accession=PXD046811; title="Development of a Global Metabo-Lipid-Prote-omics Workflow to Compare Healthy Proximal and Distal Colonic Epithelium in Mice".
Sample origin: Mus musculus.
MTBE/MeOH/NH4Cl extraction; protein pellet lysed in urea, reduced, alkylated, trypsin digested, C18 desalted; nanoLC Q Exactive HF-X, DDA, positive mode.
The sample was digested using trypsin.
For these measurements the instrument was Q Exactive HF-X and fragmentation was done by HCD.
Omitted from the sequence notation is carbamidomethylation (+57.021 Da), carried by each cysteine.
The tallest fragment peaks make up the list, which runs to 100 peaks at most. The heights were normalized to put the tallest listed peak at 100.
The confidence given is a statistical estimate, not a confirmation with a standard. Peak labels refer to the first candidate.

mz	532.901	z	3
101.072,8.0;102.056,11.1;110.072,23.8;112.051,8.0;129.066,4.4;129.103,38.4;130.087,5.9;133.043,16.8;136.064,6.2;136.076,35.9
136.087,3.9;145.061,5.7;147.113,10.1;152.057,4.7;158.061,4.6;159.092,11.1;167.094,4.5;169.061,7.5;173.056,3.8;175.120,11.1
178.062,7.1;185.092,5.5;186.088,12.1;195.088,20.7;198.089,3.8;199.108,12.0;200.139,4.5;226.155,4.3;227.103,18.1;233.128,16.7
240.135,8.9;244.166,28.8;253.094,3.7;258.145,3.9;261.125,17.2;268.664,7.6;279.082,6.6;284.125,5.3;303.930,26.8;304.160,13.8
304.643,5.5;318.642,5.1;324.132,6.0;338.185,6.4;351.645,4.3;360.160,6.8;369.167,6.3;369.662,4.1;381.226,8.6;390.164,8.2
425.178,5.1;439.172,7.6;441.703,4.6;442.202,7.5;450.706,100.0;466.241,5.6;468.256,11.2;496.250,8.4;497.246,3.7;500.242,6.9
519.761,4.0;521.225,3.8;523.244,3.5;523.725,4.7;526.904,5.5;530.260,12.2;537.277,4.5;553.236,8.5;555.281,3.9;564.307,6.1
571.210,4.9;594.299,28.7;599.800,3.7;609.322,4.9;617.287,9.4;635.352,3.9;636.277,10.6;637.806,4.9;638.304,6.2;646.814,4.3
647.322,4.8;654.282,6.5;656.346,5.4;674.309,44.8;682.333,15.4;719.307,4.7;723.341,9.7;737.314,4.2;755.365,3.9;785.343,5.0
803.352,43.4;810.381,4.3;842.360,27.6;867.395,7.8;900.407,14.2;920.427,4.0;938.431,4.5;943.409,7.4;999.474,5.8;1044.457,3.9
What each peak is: y1 at 147.11 | y2 at 244.17 | y3 at 381.23 | y4 at 496.25 | y5 at 682.33 | y6 at 842.36 | y7 at 943.41 | y8 at 1044.46 | b2 at 195.09 | b3 at 324.13 | b4 at 425.18 | b5 at 553.24 | b6 at 654.28 | y1-H2O at 129.10 | y1-NH3 at 130.09 | y2-H2O at 226.16 | b6-H2O at 636.28 | b6-H2O 2+ at 318.64 | b7-H2O at 737.31 | b7-H2O 2+ at 369.17 | b7-NH3 2+ at 369.66 | a2 at 167.09 | p-H2O 3+ at 526.90 | internal WDH at 439.17 | immonium Q at 101.07 | immonium E at 102.06 | immonium H at 110.07 | immonium C(cam) at 133.04 | immonium W at 159.09
Peptide matches:
- GHETQTTCWDHPK [secure, 99%]
Molecular formula: C67H97N21O23S
Calculated mass: 1595.6787 Da
Intensity explained: 31%
Cleavages seen: 11 of 12
Species: Mus musculus
Residues the ladder does not order: G1-H2
Likely co-fragmented peptide: YPEGSPEER, charge 2, m/z 532.24; its peaks: y1 at 175.12 | b2 at 261.13 | y2 at 304.16 | b3 at 390.16 | y4 at 530.26 | y5 at 617.29 | y6 at 674.31 | y7 at 803.35 | y8 at 900.41